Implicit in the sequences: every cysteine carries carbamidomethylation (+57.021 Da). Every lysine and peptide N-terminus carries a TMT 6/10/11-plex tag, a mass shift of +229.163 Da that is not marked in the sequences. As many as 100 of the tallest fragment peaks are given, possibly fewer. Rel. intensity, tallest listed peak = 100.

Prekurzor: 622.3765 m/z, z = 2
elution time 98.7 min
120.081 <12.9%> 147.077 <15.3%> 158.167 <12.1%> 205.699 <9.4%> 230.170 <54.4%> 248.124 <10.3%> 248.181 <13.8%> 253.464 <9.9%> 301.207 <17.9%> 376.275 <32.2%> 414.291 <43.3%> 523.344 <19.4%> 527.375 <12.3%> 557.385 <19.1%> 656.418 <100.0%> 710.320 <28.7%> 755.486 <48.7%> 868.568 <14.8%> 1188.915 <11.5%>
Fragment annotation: 656.418 b4; 230.170 whole tag; 755.486 b5; 414.291 b2; 301.207 b1; 147.077 y1; 868.568 b6; 527.375 b3; 248.124 y2
ID: AILEVLQTQ
Probability correct: 99%
Formula: C53[13C]4H99N12[15N]O17
Mass error: -0.2 ppm
Share of listed intensity explained: 65%
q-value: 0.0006
Precursor neutral mass: 1242.738 Da
Specificity: one end was not made by the enzyme

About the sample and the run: organism=Mus musculus. Sample conditions: material: liver. The proteins underwent trypsin digestion. Mass spectrometer used: Q Exactive HF.